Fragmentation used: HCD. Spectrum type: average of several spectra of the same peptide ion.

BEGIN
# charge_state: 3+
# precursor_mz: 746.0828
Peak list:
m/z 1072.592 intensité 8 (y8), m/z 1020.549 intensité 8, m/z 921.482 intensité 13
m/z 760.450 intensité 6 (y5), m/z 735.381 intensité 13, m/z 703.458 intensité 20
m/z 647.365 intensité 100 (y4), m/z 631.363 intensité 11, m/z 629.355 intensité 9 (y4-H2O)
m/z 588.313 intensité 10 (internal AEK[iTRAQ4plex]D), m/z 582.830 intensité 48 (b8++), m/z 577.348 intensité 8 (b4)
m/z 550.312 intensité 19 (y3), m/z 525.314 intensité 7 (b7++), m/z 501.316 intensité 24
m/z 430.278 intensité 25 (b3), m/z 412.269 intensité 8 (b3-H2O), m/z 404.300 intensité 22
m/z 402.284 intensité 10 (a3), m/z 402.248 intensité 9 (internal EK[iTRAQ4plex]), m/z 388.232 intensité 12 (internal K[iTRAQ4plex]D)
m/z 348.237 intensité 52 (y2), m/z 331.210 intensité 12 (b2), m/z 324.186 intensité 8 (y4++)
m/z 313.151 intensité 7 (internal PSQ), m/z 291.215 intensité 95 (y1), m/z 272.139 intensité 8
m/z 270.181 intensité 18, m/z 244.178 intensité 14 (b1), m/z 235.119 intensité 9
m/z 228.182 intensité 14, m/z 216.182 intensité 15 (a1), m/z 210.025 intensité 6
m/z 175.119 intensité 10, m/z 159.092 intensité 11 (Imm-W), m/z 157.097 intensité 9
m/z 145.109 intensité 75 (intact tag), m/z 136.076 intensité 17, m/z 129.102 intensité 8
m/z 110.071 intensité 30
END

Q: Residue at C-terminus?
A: Lysine, i.e. K.

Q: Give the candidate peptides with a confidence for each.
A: [iTRAQ4plex]-VSVFAEK[iTRAQ4plex]DPSQIPW[Oxidation]GK[iTRAQ4plex]
Reliability: confident, 99%

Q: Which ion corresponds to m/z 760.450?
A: The annotation at m/z 760.450 is y5, which stands for the last 5 residues (IPWGK), charge 1+.

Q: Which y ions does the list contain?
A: y1, y2, y3, y4, y5 and y8.

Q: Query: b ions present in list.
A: b1, b2, b3, b4, b7 and b8.